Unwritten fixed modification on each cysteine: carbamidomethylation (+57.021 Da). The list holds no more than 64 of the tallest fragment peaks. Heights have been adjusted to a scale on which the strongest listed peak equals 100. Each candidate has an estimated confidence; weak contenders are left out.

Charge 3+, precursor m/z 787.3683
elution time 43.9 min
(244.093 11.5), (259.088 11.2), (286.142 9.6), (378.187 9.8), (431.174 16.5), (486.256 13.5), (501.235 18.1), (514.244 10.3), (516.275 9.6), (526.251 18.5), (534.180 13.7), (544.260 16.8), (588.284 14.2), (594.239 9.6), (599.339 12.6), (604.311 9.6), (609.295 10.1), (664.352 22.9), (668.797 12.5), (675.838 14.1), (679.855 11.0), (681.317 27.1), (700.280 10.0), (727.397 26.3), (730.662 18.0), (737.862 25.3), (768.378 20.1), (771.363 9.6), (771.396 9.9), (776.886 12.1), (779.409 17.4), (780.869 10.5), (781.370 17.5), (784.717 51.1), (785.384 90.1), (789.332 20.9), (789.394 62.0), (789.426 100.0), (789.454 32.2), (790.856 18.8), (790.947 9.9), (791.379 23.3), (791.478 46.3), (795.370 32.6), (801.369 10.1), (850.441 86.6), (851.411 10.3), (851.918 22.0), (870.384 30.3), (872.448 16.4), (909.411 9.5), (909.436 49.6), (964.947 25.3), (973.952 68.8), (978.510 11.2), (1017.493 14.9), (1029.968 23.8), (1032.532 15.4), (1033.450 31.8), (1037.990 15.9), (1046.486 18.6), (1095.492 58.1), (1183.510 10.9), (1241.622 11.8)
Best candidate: GLDQEDLDLTNDDHFIDKEK
Chance of being right: 0.90
Mods: none
Molecular formula: C100H154N26O40
Monoisotopic mass: 2359.0816 Da
Mass error: +0.6 ppm
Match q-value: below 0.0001
From protein: DNA-directed RNA polymerase III subunit 2 (NRPC2, F4KD38)
Residues: 2-21
Ion assignments: b3 at 286.14, internal IDKE at 486.26, y11++ at 681.32, y18+++ at 730.66, y12++ at 737.86, b7 at 771.36, prec-H2O+++ at 781.37, y13++ at 795.37, y14++ at 851.92, y15++ at 909.44, y16-H2O++ at 964.95, y16++ at 973.95, y17++ at 1037.99, y18++ at 1095.49

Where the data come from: Organism of origin: Arabidopsis thaliana. Recorded for this sample: extract: IgG bead affinity purification, in-gel tryptic digest. Cleavage enzyme: trypsin. Instrument used: maXis.